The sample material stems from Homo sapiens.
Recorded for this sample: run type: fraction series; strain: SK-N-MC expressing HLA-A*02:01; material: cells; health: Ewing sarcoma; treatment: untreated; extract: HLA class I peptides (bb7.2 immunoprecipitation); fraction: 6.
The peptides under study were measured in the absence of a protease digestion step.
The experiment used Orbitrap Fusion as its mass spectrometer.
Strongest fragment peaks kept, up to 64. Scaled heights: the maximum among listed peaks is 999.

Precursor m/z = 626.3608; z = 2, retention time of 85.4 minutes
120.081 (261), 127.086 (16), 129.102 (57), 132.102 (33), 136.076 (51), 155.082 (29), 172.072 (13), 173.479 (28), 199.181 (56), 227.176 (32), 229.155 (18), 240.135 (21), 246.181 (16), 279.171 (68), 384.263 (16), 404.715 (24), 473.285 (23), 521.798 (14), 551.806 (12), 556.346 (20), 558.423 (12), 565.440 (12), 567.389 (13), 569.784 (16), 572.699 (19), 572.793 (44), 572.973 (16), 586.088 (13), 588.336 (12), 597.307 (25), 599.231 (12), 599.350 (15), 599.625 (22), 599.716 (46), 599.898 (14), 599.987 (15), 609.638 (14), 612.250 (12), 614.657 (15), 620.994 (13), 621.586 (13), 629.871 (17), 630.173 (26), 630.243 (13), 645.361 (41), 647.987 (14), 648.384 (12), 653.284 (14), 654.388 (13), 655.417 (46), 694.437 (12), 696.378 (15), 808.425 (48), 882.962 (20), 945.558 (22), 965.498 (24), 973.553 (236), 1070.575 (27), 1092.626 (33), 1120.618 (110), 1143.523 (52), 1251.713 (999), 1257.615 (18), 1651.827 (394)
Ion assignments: y1 132.102, y2 279.171, y6 597.307, y7 696.378, b4 384.263, b6 556.346, b7 655.417, b11 973.553, b12 1120.618, b8-H2O 694.437, b12-H2O 2+ 551.806, a11 945.558, a12 1092.626, p 1251.713, int GGG 172.072, imm(F) 120.081
Top candidate: KLAATAVGGGFFL
Confidence in the match: 90%
Alternative assignments: none
Formula: C60H94N14O15 | Calculated monoisotopic mass: 1250.7023 Da | Mass error: +3.8 ppm | Cleavages seen: 5 of 12 | Protein's organism: Homo sapiens | Neutral mass: 1250.707 Da